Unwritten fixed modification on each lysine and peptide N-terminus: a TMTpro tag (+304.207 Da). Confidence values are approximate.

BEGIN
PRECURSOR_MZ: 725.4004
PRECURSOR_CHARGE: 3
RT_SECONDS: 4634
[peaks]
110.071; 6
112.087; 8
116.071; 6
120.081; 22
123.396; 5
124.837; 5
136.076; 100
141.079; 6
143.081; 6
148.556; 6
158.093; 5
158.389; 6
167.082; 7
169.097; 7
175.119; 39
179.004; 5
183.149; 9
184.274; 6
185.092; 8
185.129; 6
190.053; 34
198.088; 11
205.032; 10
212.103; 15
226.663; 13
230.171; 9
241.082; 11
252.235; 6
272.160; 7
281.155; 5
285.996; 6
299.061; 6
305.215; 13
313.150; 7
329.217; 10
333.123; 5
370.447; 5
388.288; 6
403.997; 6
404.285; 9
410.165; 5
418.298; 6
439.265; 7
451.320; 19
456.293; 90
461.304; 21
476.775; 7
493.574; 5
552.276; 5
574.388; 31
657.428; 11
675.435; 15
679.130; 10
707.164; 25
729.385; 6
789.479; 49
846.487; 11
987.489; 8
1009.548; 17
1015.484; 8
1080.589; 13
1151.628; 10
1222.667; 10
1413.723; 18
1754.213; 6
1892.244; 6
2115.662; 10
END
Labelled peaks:
y1 175.119
y8 846.487
y9 1009.548
y10 1080.589
y11 1151.628
y12 1222.667
b1 404.285
b2 461.304
b3 574.388
b4 675.435
b5 789.479
y1-NH3 158.093
b4-H2O 657.428
b11-H2O 1413.723
internal AA 143.081
internal LA 185.129
internal GLT 272.160
Imm-R-NH3 112.087
Imm-Y 136.076
intact tag 305.215
Possible sequences:
  VGLTNYAAAYCTGLLLAR - confident
Elemental formula: C92[13C]7H161N23[15N]2O27S
Monoisotopic mass: 2173.1890 Da
Intensity explained: 45%
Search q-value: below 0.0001
Protein match: Large ribosomal subunit protein uL18 (RPL5, P46777)
Location: 90-107
Organism: Homo sapiens
Order taken from the database: C11-A17

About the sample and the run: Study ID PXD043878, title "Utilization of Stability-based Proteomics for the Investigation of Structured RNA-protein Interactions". The sample was taken from Homo sapiens. Sample details: strain: LNCaP; material: nuclear lysate. Enzyme used for proteolysis: trypsin. Tandem mass spectra were obtained on Orbitrap Exploris 480 by means of HCD fragmentation.